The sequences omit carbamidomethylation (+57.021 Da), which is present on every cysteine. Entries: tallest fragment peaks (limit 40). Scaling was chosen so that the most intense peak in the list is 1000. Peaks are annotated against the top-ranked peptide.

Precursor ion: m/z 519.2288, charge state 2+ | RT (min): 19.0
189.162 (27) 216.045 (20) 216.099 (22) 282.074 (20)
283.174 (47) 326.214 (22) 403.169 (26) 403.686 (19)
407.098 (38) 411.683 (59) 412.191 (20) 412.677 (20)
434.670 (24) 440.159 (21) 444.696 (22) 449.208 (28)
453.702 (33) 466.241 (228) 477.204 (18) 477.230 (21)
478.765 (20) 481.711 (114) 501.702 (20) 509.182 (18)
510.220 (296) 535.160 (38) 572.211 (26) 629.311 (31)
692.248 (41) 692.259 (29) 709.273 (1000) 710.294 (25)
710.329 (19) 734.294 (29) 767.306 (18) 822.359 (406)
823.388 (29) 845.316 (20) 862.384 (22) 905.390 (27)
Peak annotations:
* 216.099 = b3
* 403.169 = y5-NH3^2
* 411.683 = y5^2
* 466.241 = y3
* 481.711 = y7-H2O^2
* 510.220 = precursor-H2O^2
* 535.160 = Y[Phospho]YQ internal
* 572.211 = b5
* 692.248 = y4-NH3
* 709.273 = y4
* 822.359 = y5
* 905.390 = y6-H2O
Peptide: GGTLY[Phospho]YQR - fairly confident, 90%
Chemical formula: C43H65N12O16P | Error: +4.9 ppm | Matched intensity: 77% | Bond coverage: 3 of 7 | Protein match: Zinc finger and BTB domain-containing protein 11 (ZBTB11, O95625) | Residues: 44-51 | Species: Homo sapiens | Neutral mass: 1036.443 Da

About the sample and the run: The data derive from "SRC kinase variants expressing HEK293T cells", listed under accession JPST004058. The sample is from Homo sapiens. The sample: strain: HEK293T; material: cell lysate; extract: TiO2 phosphopeptide enrichment. Protease used: trypsin.